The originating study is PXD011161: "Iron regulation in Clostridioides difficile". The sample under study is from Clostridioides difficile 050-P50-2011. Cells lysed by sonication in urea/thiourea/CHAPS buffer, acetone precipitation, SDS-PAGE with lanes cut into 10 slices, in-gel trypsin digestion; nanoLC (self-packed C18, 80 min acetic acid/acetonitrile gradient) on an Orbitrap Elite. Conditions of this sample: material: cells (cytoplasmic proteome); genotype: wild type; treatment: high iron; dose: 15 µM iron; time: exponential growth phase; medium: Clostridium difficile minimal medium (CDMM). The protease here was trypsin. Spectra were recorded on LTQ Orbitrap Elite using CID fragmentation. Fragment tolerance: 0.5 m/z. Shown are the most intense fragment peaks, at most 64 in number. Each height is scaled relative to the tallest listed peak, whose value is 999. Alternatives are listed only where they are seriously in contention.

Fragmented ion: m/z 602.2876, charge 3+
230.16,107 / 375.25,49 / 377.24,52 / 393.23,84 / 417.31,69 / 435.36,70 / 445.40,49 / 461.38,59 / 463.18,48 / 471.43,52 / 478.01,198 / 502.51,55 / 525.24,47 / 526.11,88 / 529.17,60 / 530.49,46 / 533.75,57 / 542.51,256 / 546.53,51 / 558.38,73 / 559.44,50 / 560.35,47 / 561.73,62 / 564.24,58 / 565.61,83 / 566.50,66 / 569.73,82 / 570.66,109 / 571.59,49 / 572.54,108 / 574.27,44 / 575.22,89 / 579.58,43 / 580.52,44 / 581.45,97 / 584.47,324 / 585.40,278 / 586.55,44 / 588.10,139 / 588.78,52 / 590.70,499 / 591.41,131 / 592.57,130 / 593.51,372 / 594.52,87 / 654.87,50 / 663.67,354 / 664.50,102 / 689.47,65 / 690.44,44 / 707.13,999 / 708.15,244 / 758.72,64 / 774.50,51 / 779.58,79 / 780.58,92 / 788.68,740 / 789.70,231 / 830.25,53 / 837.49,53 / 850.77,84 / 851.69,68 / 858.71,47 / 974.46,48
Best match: DNYSELENHEIASKR
Conf.: 0.98
Mods: none; Intensity explained: 37%; Bonds covered: 7 of 14; Observed mass: 1803.841 Da
Peak annotations:
230.16,107 b2 / 375.25,49 ? / 377.24,52 ? / 393.23,84 b3 / 417.31,69 ? / 435.36,70 ? / 445.40,49 ? / 461.38,59 y4 / 463.18,48 b4-NH3 / 471.43,52 ? / 478.01,198 y8++ / 502.51,55 ? / 525.24,47 ? / 526.11,88 y13+++ / 529.17,60 ? / 530.49,46 ? / 533.75,57 ? / 542.51,256 y9++ / 546.53,51 ? / 558.38,73 ? / 559.44,50 ? / 560.35,47 ? / 561.73,62 ? / 564.24,58 ? / 565.61,83 ? / 566.50,66 ? / 569.73,82 ? / 570.66,109 ? / 571.59,49 ? / 572.54,108 ? / 574.27,44 y5 / 575.22,89 ? / 579.58,43 ? / 580.52,44 ? / 581.45,97 ? / 584.47,324 ? / 585.40,278 ? / 586.55,44 ? / 588.10,139 ? / 588.78,52 ? / 590.70,499 ? / 591.41,131 ? / 592.57,130 ? / 593.51,372 ? / 594.52,87 ? / 654.87,50 ? / 663.67,354 y11++ / 664.50,102 ? / 689.47,65 ? / 690.44,44 ? / 707.13,999 y12++ / 708.15,244 ? / 758.72,64 ? / 774.50,51 ? / 779.58,79 ? / 780.58,92 ? / 788.68,740 y13++ / 789.70,231 ? / 830.25,53 ? / 837.49,53 ? / 850.77,84 ? / 851.69,68 ? / 858.71,47 ? / 974.46,48 ?